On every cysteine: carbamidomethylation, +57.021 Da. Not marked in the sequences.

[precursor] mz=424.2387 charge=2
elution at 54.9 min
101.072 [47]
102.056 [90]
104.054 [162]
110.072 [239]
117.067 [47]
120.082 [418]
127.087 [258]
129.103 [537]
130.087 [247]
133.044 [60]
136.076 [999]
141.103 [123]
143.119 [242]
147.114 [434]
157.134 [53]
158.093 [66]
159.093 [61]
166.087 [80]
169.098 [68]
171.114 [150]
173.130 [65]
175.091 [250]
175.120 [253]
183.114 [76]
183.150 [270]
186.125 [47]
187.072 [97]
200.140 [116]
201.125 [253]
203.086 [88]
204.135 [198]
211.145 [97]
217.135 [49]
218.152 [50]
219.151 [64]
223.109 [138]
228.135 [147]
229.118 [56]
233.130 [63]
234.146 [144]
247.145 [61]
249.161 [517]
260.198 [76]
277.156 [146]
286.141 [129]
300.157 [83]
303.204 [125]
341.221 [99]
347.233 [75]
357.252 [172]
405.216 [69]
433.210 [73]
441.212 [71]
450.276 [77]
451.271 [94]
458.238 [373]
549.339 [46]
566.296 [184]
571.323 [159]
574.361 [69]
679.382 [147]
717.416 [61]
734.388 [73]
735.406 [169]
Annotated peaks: 175.120 y1 +R, 451.271 y3 +LY, 566.296 y4 +D, 679.382 y5 +I, 169.098 b2 +AP, 158.093 y1-NH3, 141.103 a2, 136.076 Y immonium
Possible peptides: {"APIDLYR": "fairly high"}
Molecular formula: C39H62N10O11 | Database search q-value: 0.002 | Protein: Uncharacterized protein (CAALFM_C112180CA, Q5A3M4) | Residues whose order the peaks leave open: A1-P2, L5-Y6

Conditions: Species of origin: Candida albicans. Sample details: material: isolated mitochondria; extract: FASP trypsin digest. Peptides were produced with trypsin as the protease. The mass spectrometer used was LTQ Orbitrap Elite, with HCD as the fragmentation method.